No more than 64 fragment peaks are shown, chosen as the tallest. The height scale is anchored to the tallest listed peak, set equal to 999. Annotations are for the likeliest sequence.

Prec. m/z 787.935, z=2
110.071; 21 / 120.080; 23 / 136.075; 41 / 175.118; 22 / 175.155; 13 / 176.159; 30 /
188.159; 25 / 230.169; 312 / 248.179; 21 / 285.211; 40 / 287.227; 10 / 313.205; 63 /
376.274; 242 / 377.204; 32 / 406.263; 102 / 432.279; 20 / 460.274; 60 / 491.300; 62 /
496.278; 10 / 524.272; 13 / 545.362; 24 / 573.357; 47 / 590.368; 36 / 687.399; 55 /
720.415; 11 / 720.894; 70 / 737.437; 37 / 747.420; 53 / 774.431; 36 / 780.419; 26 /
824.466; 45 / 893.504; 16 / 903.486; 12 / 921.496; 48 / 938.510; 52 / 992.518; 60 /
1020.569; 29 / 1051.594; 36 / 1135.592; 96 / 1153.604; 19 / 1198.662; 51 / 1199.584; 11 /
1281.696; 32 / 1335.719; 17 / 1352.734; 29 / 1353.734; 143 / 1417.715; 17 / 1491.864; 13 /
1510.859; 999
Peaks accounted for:
y1	376.27
y2	491.30
y3	590.37
y4	737.44
y5	824.47
y6	938.51
y7	1051.59
y8	1198.66
b1	377.20
b2	524.27
b8	1199.58
y4-NH3	720.42
b2-CH4SO	460.27
b3-CH4SO	573.36
b4-CH4SO	687.40
b5-CH4SO	774.43
b6-CH4SO	921.50
b7-CH4SO	1020.57
b8-CH4SO	1135.59
a2	496.28
imm(F)	120.08
tag ion	230.17
Suggested sequence: (tmt)-M(ox)FLNSFVDK(tmt) - very high
Modifications: a TMT 6/10/11-plex tag on the N-terminus, oxidation on M1 and a TMT 6/10/11-plex tag on K9
Elemental formula: C67[13C]8H117N13[15N]2O19S
Intensity explained: 41%
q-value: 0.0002
Measured neutral mass: 1573.855 Da
Stretches of unproven order: none

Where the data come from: The specimen is from Nematostella vectensis. Conditions of this sample: material: decellularized mesoglea (extracellular matrix). Proteins were subjected to digestion with trypsin. These spectra were measured on Q Exactive.